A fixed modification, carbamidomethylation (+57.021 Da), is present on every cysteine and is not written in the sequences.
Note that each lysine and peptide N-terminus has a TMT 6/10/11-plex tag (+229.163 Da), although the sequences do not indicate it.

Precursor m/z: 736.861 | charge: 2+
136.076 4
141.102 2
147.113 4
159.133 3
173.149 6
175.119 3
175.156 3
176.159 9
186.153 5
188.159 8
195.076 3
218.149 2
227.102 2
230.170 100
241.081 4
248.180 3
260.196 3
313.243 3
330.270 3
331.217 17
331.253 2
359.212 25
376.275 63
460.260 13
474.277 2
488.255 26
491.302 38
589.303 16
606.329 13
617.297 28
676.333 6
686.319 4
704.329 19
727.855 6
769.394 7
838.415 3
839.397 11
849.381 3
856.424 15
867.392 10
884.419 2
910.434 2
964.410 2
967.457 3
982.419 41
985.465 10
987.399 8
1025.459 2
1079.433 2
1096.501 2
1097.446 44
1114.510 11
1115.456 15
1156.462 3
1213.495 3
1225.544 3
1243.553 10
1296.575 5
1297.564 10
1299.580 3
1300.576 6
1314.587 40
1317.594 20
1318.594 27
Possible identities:
1. EEESYDDK (99%)
Molecular formula: C57[13C]8H99N11[15N]2O25
Intensity explained: 70%
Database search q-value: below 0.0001
Protein: H/ACA ribonucleoprotein complex subunit 2 (NHP2, Q9V3U2)
Position in protein: 26-33
Order taken from the database: none
Fragment matches: immonium Y (136.076), whole tag (230.170), a1 (331.217), b1 (359.212), y1 (376.275), a2 (460.260), y2-NH3 (474.277), b2 (488.255), y2 (491.302), a3 (589.303), y3 (606.329), b3 (617.297), a4 (676.333), b4-H2O (686.319), b4 (704.329), precursor-H2O^2 (727.855), y4 (769.394), y5-H2O (838.415), y5-NH3 (839.397), b5-H2O (849.381), y5 (856.424), b5 (867.392), b6-H2O (964.410), y6-H2O (967.457), b6 (982.419), y6 (985.465), b7-H2O (1079.433), y7-H2O (1096.501), b7 (1097.446), y7 (1114.510)

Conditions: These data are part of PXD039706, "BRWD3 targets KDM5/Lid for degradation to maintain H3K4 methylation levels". The sample derives from Drosophila melanogaster. Experimental condition: material: embryos; time: 18-24 h after egg laying; extract: anti-HA immunoprecipitation; mixed conditions: BRWD3-HA IP and Oregon-R control IP, 3 replicates each. The protein sample was treated with trypsin for digestion. Spectra were recorded on Orbitrap Fusion using HCD fragmentation.